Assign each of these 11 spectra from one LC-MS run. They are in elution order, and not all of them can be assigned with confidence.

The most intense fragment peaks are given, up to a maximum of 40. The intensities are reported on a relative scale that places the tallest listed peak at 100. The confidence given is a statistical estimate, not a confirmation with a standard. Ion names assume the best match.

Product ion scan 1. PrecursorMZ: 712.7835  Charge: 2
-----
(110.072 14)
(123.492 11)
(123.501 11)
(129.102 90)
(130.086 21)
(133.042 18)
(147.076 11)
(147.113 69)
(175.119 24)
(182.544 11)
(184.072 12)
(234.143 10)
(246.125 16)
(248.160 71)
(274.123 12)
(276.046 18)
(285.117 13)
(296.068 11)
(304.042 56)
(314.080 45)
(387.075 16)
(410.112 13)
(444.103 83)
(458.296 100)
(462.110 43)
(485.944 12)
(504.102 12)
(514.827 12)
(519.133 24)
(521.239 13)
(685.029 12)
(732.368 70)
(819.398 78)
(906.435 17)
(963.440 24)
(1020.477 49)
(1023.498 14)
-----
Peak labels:
147.113 y1 +K
248.160 y2 +T
458.296 y4 +PL
732.368 y7 +GGC[Carbamidomethyl]
819.398 y8 +S
906.435 y9 +S
1020.477 y11 +GG
304.042 b2 +C[Pyro-carbamidomethyl]C[Carbamidomethyl]
462.110 b4 +TG
519.133 b5 +G
129.102 y1-H2O
130.086 y1-NH3
387.075 b3-H2O
444.103 b4-H2O
276.046 a2
133.042 Imm-C(cam)
Match: C[Pyro-carbamidomethyl]C[Carbamidomethyl]TGGSSGGC[Carbamidomethyl]PLTK
Confidence in the match: fairly confident
Bonds covered: 9 of 13

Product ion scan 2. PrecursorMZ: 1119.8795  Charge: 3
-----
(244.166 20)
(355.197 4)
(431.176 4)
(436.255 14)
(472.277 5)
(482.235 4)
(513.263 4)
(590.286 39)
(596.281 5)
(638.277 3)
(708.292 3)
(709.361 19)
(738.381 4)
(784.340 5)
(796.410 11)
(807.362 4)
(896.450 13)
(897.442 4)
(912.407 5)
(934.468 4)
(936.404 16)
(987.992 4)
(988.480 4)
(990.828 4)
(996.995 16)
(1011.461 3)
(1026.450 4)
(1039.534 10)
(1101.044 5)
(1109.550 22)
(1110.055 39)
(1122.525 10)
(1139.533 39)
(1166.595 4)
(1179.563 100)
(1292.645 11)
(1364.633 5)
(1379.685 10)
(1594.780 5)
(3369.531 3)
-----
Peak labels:
244.166 y2 +PK
472.277 y4 +VE
738.381 y6 +HE
896.450 y8 +SA
1011.461 y9 +D
1179.563 y11 +PA
590.286 y11++
1292.645 y12 +I
1379.685 y13 +S
1594.780 y15 +NT
996.995 y19++
1109.550 y21++ +PQ
431.176 b4
784.340 b7 +PQQ
912.407 b8 +Q
1026.450 b9 +N
1139.533 b10 +I
1364.633 b12 +PQ
355.197 y3-H2O
987.992 y19-H2O++
988.480 y19-NH3++
1101.044 y21-NH3++
638.277 b6-H2O
1122.525 b10-NH3
436.255 internal IPQP
482.235 internal PQQQ
513.263 internal PISTN
596.281 internal PQQQN
709.361 internal PQQQNI
1110.055 y21++ M+1
Match: VEDSPQQQNIPQPISTNTSIPADSAHEVEPK isolated at M+1
Confidence in the match: confident
Formula: C142H226N40O54 | Bonds covered: 15 of 30

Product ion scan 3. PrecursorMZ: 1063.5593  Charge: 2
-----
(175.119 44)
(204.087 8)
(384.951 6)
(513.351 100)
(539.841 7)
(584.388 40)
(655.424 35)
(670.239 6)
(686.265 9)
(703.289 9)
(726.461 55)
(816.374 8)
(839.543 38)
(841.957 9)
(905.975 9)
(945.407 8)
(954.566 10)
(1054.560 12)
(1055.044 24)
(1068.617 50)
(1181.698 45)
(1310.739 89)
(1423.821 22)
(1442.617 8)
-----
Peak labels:
175.119 y1 +R
513.351 y4 +PLK
584.388 y5 +A
655.424 y6 +A
726.461 y7 +A
839.543 y8 +I
954.566 y9 +D
1068.617 y10 +N
1181.698 y11 +I
1310.739 y12 +E
1423.821 y13 +I
841.957 y16++ +SGN[Deamidated]
905.975 y17++ +Q
703.289 b7
816.374 b8 +I
945.407 b9 +E
686.265 b7-NH3
1054.560 parent-H2O++
1055.044 parent-NH3++
Match: LSDQSGN[Deamidated]IEINDIAAAPLKR
Confidence in the match: fairly confident
Formula: C90H152N26O33 | Bonds covered: 13 of 19

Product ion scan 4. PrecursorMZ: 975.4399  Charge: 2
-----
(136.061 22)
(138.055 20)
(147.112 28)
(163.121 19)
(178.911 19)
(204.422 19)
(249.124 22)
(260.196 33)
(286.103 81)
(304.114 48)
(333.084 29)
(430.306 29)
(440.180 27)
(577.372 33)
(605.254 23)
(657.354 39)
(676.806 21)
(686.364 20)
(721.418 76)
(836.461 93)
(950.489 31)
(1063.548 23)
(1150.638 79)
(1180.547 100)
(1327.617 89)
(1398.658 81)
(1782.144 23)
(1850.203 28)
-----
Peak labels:
147.112 y1 +K
260.196 y2 +L
430.306 y4 +GI
577.372 y5 +F
721.418 y7 +GS
836.461 y8 +N[Deamidated]
950.489 y9 +N
1180.547 y11 +DD
1327.617 y12 +F
1398.658 y13 +A
304.114 b3 +SSE
286.103 b3-H2O
605.254 b6-H2O
249.124 internal FT
Match: SSEFTAFDDNN[Deamidated]GSFGILK
Confidence in the match: fairly confident
Formula: C86H124N20O32 | Bonds covered: 11 of 17

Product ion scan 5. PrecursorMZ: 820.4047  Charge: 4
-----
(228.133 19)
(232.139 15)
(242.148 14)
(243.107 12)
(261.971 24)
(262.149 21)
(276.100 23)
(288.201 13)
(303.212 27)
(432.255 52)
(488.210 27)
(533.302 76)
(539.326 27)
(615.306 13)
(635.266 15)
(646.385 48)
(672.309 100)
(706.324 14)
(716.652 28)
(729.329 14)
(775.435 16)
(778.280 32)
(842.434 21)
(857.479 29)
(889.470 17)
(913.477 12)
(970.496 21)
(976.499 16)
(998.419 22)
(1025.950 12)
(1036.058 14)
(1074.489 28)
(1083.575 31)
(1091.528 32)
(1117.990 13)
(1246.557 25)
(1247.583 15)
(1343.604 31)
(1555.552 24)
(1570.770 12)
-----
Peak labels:
262.149 y2 +SR
432.255 y4 +GL
533.302 y5 +T
646.385 y6 +L
775.435 y7 +E
889.470 y8 +N
976.499 y9 +S
1091.528 y10 +D
615.306 b6
842.434 b9 +AGV
970.496 b10 +Q
1083.575 b11 +L
1570.770 b15
228.133 internal VQ
242.148 internal QL
488.210 internal PNFE
Match: TGKDNVAGVQLPNFEPFSEGVDSNELTGLSR isolated at M+1
Confidence in the match: fairly confident
Formula: C141H221N39O51 | Bonds covered: 13 of 30

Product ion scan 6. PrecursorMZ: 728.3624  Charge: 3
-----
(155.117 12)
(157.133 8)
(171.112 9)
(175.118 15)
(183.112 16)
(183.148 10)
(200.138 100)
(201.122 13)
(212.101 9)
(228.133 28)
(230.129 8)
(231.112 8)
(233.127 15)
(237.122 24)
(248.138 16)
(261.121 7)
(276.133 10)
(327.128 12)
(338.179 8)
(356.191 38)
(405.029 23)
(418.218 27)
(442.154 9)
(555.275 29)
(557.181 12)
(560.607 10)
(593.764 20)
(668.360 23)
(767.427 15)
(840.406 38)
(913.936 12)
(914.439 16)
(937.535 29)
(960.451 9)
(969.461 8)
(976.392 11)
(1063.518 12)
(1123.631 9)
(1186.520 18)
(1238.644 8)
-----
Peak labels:
175.118 y1 +R
418.218 y3 +GW
555.275 y4 +H
668.360 y5 +I
767.427 y6 +V
937.535 y8 +GL
1123.631 y10 +SV
840.406 y15++
913.936 y16++ +F
228.133 b2 +NI
356.191 b3 +Q
969.461 y17-NH3++
338.179 b3-H2O
200.138 a2
171.112 internal GL
212.101 internal PN
248.138 internal QF-CO
276.133 internal QF
327.128 internal PND
442.154 internal PNDD
557.181 internal PNDDD
914.439 y16++ M+1
Match: NIQFPNDDDSVGLVIHGWR isolated at M+1
Confidence in the match: confident
Formula: C97H144N28O30 | Bonds covered: 10 of 18

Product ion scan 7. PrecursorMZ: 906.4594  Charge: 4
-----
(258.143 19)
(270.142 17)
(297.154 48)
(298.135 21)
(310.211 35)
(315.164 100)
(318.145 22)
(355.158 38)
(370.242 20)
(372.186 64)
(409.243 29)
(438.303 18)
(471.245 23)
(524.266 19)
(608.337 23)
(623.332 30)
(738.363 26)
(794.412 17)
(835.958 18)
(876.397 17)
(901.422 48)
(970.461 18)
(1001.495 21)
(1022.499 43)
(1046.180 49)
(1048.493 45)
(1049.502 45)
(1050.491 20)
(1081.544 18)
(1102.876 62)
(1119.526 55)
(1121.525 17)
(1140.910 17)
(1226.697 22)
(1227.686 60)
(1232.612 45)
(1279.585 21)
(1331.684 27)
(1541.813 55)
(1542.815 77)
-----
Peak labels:
409.243 y3 +YVK
524.266 y4 +D
623.332 y5 +V
738.363 y6 +D
901.422 y7 +Y
1048.493 y8 +F
1119.526 y9 +A
1232.612 y10 +I
1331.684 y11 +V
1541.813 y13 +PL
315.164 b3 +NSL
372.186 b4 +G
297.154 b3-H2O
298.135 b3-NH3
355.158 b4-NH3
258.143 internal EK
310.211 internal PLV
438.303 internal KPLV
1049.502 y8 M+1
1542.815 y13 M+1
Match: NSLGLAGVM[Oxidation]TDNNKDQFEKPLVIAFYDVDYVK isolated at M+3
Confidence in the match: fairly confident
Formula: C163H251N39O52S | Bonds covered: 12 of 31

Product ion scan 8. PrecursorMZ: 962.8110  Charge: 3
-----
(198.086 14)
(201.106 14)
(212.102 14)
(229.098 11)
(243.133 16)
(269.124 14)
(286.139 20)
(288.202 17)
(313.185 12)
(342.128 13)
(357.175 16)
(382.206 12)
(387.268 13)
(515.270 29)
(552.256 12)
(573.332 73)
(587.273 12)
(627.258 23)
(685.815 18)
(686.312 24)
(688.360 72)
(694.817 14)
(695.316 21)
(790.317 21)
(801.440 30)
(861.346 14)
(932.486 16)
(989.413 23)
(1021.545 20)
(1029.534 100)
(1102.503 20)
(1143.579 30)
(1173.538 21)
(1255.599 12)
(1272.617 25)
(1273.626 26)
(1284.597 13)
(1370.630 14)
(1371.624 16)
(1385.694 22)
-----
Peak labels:
288.202 y2 +IR
387.268 y3 +V
573.332 y5 +GE
688.360 y6 +N[Deamidated]
801.440 y7 +L
932.486 y8 +M
1029.534 y9 +P
515.270 y9++
1143.579 y10 +N
1272.617 y11 +E
1385.694 y12 +I
286.139 b3 +LGD
627.258 b6 +PDE
790.317 b7 +Y
861.346 b8 +A
989.413 b9 +Q
1102.503 b10 +L
1173.538 b11 +A
1255.599 y11-NH3
1370.630 b13-H2O
201.106 internal PM-CO
212.102 internal NP
229.098 internal PM
243.133 internal IE
313.185 internal AQL
342.128 internal PDE
357.175 internal IEN
1273.626 y11 M+1
1371.624 b13-H2O M+1
Match: LGDPDEYAQLAQSIIENPMLN[Deamidated]GEVIR
Confidence in the match: confident
Formula: C125H200N32O44S | Bonds covered: 17 of 25

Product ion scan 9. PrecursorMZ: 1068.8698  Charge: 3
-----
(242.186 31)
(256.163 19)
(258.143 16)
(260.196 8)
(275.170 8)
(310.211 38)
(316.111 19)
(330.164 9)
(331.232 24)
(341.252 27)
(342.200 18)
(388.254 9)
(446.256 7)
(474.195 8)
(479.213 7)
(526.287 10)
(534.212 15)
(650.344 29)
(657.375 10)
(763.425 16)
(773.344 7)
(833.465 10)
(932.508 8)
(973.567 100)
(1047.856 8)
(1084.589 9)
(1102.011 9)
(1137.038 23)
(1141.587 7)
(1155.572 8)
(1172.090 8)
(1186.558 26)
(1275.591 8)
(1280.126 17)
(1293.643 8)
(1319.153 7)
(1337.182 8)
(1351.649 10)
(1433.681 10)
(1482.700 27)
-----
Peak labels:
260.196 y2 +LK
331.232 y3 +A
446.256 y4 +D
242.186 b2 +LK
341.252 b3 +V
833.465 b7
Match: LKVYDTIVAVDDQLM[Oxidation]EDVAHQVC[Carbamidomethyl]VDALK isolated at M+1
Confidence in the match: doubtful
Also possible: LKVYDTIVAVDDQLM[Oxidation]EDVAHQ[Deamidated]VC[Carbamidomethyl]VDALK (doubtful); LKVYDTIVAVDDQ[Deamidated]LM[Oxidation]EDVAHQVC[Carbamidomethyl]VDALK (doubtful)

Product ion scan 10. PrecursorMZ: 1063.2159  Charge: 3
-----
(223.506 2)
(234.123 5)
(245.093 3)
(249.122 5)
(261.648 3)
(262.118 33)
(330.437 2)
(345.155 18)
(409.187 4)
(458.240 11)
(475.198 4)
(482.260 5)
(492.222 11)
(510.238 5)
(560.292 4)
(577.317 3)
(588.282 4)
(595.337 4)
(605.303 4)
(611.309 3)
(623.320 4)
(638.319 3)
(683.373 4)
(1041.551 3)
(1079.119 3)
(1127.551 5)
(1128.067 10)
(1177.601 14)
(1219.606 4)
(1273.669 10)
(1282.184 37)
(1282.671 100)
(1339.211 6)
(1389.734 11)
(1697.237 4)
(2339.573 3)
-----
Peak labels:
1041.551 y17++
1127.551 y19++ +GD
1282.184 y22++ +PIV
262.118 b2 +FN
409.187 b3 +F
510.238 b4 +T
623.320 b5 +L
1273.669 y22-NH3++
245.093 b2-NH3
492.222 b4-H2O
605.303 b5-H2O
234.123 a2
482.260 internal PIVGD
Match: FNFTLPIVGDIFEAVEYVEEREEIAKK isolated at M+2
Confidence in the match: tentative

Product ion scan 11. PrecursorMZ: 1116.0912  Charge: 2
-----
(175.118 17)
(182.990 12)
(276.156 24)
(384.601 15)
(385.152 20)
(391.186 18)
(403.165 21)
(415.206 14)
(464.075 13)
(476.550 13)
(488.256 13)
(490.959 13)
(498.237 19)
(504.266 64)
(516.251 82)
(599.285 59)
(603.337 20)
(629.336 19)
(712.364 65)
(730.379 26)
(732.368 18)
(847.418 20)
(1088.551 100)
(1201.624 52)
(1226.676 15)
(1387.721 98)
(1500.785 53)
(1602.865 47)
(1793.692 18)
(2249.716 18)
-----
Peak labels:
276.156 y2 +EK
391.186 y3 +D
504.266 y4 +L
603.337 y5 +V
732.368 y6 +E
847.418 y7 +D
1088.551 y10 +GAI
1201.624 y11 +L
1387.721 y12 +W
1500.785 y13 +I
516.251 b5
629.336 b6 +L
730.379 b7 +T
498.237 b5-H2O
712.364 b7-H2O
488.256 a5
403.165 internal PSSM
Match: IPSSMLTIWLGAIDEVLDEK isolated at M+1
Confidence in the match: confident
Formula: C101H164N22O32S | Bonds covered: 12 of 19

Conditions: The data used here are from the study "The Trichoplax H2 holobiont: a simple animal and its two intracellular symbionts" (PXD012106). Species sampled: Trichoplax sp. H2. The sample: material: whole animals. Digestion protease: trypsin. Measured on Q Exactive (HCD).